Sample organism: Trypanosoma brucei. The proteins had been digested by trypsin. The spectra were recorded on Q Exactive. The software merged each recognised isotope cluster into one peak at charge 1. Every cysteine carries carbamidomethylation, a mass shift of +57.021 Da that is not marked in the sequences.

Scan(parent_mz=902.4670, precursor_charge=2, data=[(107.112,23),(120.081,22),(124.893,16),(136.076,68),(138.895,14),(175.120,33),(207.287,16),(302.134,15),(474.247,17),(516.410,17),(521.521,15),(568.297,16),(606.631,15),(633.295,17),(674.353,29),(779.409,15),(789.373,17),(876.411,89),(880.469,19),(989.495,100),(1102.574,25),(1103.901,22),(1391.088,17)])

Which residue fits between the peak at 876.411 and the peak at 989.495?
Measured gap 113.084 versus residue mass 113.084: a match to leucine or isoleucine (L/I).

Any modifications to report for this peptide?
No modifications to list.

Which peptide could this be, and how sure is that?
DSVLTWLLSDSIGGNAR
Assignment confidence: confident, 99%

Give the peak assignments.
175.120 [y1], 302.134 [b3], 474.247 [y5], 674.353 [y7], 789.373 [y8], 876.411 [y9], 989.495 [y10], 1102.574 [y11]

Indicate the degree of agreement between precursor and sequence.
The calculated m/z is 902.4654, so the error is +1.8 ppm.

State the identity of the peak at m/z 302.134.
m/z 302.134 = b3; the first 3 residues (DSV), charge 1+.